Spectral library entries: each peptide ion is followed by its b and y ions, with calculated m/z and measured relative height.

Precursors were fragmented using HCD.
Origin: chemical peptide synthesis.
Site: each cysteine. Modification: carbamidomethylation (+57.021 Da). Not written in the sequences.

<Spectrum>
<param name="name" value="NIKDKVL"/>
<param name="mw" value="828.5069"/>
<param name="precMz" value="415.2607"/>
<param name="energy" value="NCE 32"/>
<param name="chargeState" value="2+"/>
<mass_to_charge>132.102 228.134 231.170 301.697 349.713 356.229 358.239 359.265 474.292 599.351 602.387 698.420 715.471</mass_to_charge>
<rel_int>629 240 150 90 140 50 150 140 170 240 999 130 80</rel_int>
<annotation>"y1" "b2" "y2" "y5²⁺" "b6²⁺" "b3" "y6²⁺" "y3" "y4" "b5" "y5" "b6" "y6"</annotation>
</Spectrum>

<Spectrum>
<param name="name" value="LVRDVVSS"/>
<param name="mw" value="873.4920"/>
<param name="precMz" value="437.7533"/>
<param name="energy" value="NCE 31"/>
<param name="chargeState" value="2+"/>
<mass_to_charge>106.050 193.082 213.160 242.648 292.182 369.261 385.232 484.288 583.356 662.347 682.425 761.415 769.457</mass_to_charge>
<rel_int>390 649 30 80 20 60 10 440 999 90 869 30 170</rel_int>
<annotation>"y1" "y2" "b2" "b4²⁺" "b5²⁺" "b3" "b7²⁺" "b4" "b5" "y6" "b6" "y7" "b7"</annotation>
</Spectrum>

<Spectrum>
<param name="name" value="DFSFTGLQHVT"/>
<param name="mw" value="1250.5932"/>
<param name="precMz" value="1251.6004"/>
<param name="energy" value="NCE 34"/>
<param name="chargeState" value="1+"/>
<mass_to_charge>219.134 263.103 350.135 356.193 484.251 497.203 597.336 598.251 654.357 655.272 755.405 768.356 896.415 902.473 989.505 1033.474 1132.542 1136.573</mass_to_charge>
<rel_int>60 170 280 999 220 60 60 160 180 340 150 330 150 50 270 599 260 50</rel_int>
<annotation>"y2" "b2" "b3" "y3" "y4" "b4" "y5" "b5" "y6" "b6" "y7" "b7" "b8" "y8" "y9" "b9" "b10" "y10"</annotation>
</Spectrum>

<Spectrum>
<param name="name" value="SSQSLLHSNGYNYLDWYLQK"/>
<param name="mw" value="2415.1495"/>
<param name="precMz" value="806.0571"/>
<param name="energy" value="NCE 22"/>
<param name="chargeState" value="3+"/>
<mass_to_charge>147.113 175.071 275.171 303.130 388.255 390.162 483.258 503.246 506.246 551.319 564.790 587.778 616.330 621.811 644.799 703.343 726.331 737.398 753.389 782.873 788.875 832.391 840.387 852.425 900.921 933.426 954.464 957.463 965.509 1011.485 1014.005 1014.958 1057.521 1071.500 1121.550 1128.572 1135.529 1174.549 1242.615 1288.592 1405.679 1451.655 1663.775 1679.766</mass_to_charge>
<rel_int>117 78 117 39 143 39 52 39 52 208 117 65 26 65 350 39 545 311 52 91 13 26 156 999 65 65 65 130 700 156 52 65 260 52 104 298 26 182 260 156 13 65 13 26</rel_int>
<annotation>"y1" "b2" "y2" "b3" "y3" "b4" "y7²⁺" "b5" "b10²⁺" "y4" "y8²⁺" "b11²⁺" "b6" "y9²⁺" "b12²⁺" "y10²⁺" "b13²⁺" "y5" "b7" "b14²⁺" "y12²⁺" "y13²⁺" "b15²⁺" "y6" "y14²⁺" "b16²⁺" "b9" "y15²⁺" "y7" "b10" "y16²⁺" "b17²⁺" "y17²⁺" "b18²⁺" "y18²⁺" "y8" "b19²⁺" "b11" "y9" "b12" "y10" "b13" "y13" "b15"</annotation>
</Spectrum>

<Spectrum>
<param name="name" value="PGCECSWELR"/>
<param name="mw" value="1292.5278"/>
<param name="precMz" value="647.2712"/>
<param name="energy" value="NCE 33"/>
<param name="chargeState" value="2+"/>
<mass_to_charge>155.081 175.119 288.203 315.112 417.246 425.697 444.155 570.234 598.745 603.325 604.185 690.357 691.217 850.388 877.297 979.430 1006.339 1139.461 1196.482</mass_to_charge>
<rel_int>280 310 470 360 150 10 210 90 20 170 70 380 30 629 20 430 50 360 999</rel_int>
<annotation>"b2" "y1" "y2" "b3" "y3" "y6²⁺" "b4" "y8²⁺" "y9²⁺" "y4" "b5" "y5" "b6" "y6" "b7" "y7" "b8" "y8" "y9"</annotation>
</Spectrum>

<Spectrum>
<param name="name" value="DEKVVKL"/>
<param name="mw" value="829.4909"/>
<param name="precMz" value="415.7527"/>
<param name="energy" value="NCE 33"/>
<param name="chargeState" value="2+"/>
<mass_to_charge>132.102 245.077 260.197 293.718 350.205 358.239 359.265 373.172 458.334 472.240 571.309 586.429 699.404 715.471</mass_to_charge>
<rel_int>509 190 649 140 20 120 250 260 240 999 490 330 60 30</rel_int>
<annotation>"y1" "b2" "y2" "y5²⁺" "b6²⁺" "y6²⁺" "y3" "b3" "y4" "b4" "b5" "y5" "b6" "y6"</annotation>
</Spectrum>

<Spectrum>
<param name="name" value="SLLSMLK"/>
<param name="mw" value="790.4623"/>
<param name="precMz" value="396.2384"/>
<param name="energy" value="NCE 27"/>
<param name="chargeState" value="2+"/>
<mass_to_charge>147.113 201.123 260.197 296.180 314.207 352.722 391.237 478.269 591.353 704.438</mass_to_charge>
<rel_int>70 290 120 10 20 10 70 310 999 40</rel_int>
<annotation>"y1" "b2" "y2" "y5²⁺" "b3" "y6²⁺" "y3" "y4" "y5" "y6"</annotation>
</Spectrum>

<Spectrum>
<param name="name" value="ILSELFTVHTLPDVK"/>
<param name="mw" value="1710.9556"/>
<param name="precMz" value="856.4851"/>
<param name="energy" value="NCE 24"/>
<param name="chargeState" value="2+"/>
<mass_to_charge>147.113 227.175 246.181 443.250 458.261 556.334 571.345 672.393 703.403 743.401 799.943 809.452 908.520 1009.568 1141.625 1156.636 1254.709 1466.789 1485.795</mass_to_charge>
<rel_int>416 583 916 416 999 166 166 250 166 916 250 666 333 833 250 416 416 500 333</rel_int>
<annotation>"y1" "b2" "y2" "b4" "y4" "b5" "y5" "y6" "b6" "y13²⁺" "y14²⁺" "y7" "y8" "y9" "b10" "y10" "b11" "b13" "y13"</annotation>
</Spectrum>

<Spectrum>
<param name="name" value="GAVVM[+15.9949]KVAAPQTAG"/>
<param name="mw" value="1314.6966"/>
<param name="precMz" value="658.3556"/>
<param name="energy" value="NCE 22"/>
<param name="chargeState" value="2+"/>
<mass_to_charge>473.235 474.238 544.273 585.321 620.840 772.439 843.476</mass_to_charge>
<rel_int>999 143 428 428 285 428 999</rel_int>
<annotation>"y5" "b5" "y6" "b12²⁺" "b13²⁺" "b8" "b9"</annotation>
</Spectrum>

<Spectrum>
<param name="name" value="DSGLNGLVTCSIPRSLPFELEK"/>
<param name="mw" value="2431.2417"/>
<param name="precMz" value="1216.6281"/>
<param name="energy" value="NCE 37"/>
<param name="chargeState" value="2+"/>
<mass_to_charge>147.113 260.088 276.155 373.172 389.239 518.282 544.236 657.320 762.403 888.472 1215.673 1328.757 1415.789 1557.769 1575.820 1670.853 1676.868 1775.936</mass_to_charge>
<rel_int>489 414 266 425 500 181 489 446 808 149 999 170 244 159 266 128 839 489</rel_int>
<annotation>"y1" "b3" "y2" "b4" "y3" "y4" "b6" "b7" "y6" "y15²⁺" "y10" "y11" "y12" "b15" "y13" "b16" "y14" "y15"</annotation>
</Spectrum>